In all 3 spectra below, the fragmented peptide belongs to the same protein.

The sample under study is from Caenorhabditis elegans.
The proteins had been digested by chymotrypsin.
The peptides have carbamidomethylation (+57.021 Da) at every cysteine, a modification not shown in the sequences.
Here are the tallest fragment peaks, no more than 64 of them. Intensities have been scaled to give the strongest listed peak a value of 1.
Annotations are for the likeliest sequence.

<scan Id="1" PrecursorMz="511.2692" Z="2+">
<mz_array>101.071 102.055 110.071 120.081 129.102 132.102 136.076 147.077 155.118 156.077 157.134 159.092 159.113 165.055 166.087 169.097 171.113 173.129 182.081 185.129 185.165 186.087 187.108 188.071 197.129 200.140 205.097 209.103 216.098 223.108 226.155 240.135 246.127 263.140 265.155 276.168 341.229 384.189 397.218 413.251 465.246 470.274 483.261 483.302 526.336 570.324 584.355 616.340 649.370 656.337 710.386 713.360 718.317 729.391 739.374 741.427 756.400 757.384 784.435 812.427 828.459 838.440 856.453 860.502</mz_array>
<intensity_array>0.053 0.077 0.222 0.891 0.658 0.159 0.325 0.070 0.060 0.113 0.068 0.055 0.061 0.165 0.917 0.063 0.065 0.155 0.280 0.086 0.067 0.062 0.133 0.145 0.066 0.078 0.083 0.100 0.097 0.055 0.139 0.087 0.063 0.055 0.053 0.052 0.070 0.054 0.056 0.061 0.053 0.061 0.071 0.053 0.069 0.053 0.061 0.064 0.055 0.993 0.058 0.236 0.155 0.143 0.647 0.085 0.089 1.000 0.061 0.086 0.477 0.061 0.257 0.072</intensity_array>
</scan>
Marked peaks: 102.055: imm E; 120.081: imm F; 157.134: a2; 166.087: y1; 185.129: b2; 265.155: y2; 341.229: b3; 470.274: b4; 656.337: b6; 729.391: a7; 739.374: b7-18; 757.384: b7; 828.459: a8; 838.440: b8-18; 856.453: b8
Putative peptide: ALREADTVF
Certainty: secure, 99%

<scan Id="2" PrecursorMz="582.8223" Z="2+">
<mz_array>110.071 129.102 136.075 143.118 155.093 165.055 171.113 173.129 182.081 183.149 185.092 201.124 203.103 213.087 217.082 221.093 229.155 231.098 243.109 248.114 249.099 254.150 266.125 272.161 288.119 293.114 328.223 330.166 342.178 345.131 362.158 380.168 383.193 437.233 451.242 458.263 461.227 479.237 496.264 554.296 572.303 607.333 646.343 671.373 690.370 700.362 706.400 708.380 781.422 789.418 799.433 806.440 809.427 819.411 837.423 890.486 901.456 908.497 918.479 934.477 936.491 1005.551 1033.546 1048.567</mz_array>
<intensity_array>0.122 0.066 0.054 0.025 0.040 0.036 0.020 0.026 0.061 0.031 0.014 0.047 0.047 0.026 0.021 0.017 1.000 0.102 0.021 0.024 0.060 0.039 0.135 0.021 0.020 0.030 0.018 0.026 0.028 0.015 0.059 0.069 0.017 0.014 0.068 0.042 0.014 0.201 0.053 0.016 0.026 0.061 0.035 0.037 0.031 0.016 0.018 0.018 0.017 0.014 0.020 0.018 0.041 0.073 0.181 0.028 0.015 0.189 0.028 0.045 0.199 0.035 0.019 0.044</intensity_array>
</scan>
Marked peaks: 110.071: imm H; 203.103: internal TE-28; 213.087: internal TE-18; 229.155: y2; 231.098: internal TE; 243.109: internal QN; 248.114: b2-18; 249.099: b2-17; 266.125: b2; 328.223: y3; 330.166: internal TEV; 342.178: internal QNV; 362.158: b3-18; 380.168: b3; 451.242: a4; 458.263: internal VKTE; 461.227: b4-18; 479.237: b4; 607.333: b5; 690.370: b6-18; 708.380: b6; 809.427: a7; 819.411: b7-18; 837.423: b7; 908.497: a8; 918.479: b8-18; 936.491: b8; 1005.551: a9; 1033.546: b9
Putative peptide: HQNVKTEVPL
Certainty: secure, 99%

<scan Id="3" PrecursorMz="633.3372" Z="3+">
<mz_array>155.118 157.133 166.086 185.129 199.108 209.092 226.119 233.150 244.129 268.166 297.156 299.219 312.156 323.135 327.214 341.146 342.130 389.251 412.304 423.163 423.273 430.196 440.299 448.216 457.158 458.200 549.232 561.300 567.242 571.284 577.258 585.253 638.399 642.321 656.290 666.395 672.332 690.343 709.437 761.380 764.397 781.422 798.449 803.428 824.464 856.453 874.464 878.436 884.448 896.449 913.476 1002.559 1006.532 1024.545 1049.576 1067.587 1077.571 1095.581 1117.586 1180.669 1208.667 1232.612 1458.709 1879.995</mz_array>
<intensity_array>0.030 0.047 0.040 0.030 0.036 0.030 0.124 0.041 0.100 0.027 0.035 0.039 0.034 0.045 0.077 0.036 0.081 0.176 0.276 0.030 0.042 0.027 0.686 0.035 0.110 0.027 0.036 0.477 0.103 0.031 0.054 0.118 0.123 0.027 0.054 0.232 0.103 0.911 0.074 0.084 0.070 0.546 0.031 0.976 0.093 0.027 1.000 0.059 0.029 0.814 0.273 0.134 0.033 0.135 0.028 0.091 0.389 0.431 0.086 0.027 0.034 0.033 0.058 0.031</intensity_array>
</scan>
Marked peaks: 157.133: internal AI-28; 185.129: internal AI; 233.150: y2; 244.129: y4-17^2+; 299.219: a3; 327.214: b3; 342.130: internal PED; 389.251: y3; 412.304: a4; 423.273: b4-17; 430.196: internal DDKA; 440.299: b4; 457.158: internal PEDD; 458.200: internal EGDR; 561.300: y5; 585.253: internal PEDDK; 638.399: a6; 656.290: internal PEDDKA; 666.395: b6; 672.332: y6-18; 690.343: y6; 764.397: b7-17; 781.422: b7; 803.428: y7; 856.453: y8-18; 874.464: y8; 878.436: b8-18; 896.449: b8; 1002.559: y9; 1006.532: b9-18; 1024.545: b9; 1067.587: a10; 1077.571: b10-18; 1095.581: b10; 1117.586: y10; 1180.669: a11; 1208.667: b11; 1232.612: y11; 1458.709: y13
Putative peptide: RGLLPEDDKAIEGDRTL
Certainty: secure, 99%

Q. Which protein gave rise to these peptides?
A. 2-hydroxyacyl-CoA lyase (hacl-1, Q17474).

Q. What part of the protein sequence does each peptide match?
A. ALREADTVF (328-336), HQNVKTEVPL (371-380), RGLLPEDDKAIEGDRTL (545-561).

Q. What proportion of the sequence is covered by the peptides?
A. In residues: 36 of 634, or 6%.